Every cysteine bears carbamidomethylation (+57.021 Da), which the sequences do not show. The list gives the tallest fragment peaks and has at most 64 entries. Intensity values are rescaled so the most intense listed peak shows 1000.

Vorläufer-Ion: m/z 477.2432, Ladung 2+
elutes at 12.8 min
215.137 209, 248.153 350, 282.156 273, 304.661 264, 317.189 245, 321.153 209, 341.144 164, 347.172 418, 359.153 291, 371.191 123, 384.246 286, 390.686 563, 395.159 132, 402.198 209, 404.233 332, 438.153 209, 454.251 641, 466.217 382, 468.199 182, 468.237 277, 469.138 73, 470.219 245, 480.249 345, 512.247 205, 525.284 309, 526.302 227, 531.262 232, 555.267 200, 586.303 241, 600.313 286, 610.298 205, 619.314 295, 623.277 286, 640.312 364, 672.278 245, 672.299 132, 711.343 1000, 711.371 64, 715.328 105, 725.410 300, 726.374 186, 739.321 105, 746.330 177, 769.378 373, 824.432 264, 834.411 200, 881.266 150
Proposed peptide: ELADAHAAR
Confidence: almost certain
Also possible: none
Modifications: none; Matched intensity: 33%; Backbone bonds with an ion: 6 of 8; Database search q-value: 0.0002; Protein match: Oxacillin resistance-associated protein fmtC (CCNA_02127, A0A0H3C9V2); Organism: Caulobacter vibrioides
Explained peaks: 215.137 [a2]; 317.189 [y3]; 347.172 [y7-H2O++]; 371.191 [int. LADA]; 454.251 [y4]; 468.237 [precursor-H2O++]; 525.284 [y5]; 623.277 [y6-NH3]; 640.312 [y6]; 711.343 [y7]; 824.432 [y8]

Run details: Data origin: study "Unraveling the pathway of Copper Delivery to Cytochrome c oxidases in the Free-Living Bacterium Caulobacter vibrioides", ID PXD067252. Taxon: Caulobacter vibrioides NA1000. Enzymatic digestion was performed using trypsin. Acquisition was done on timsTOF Pro.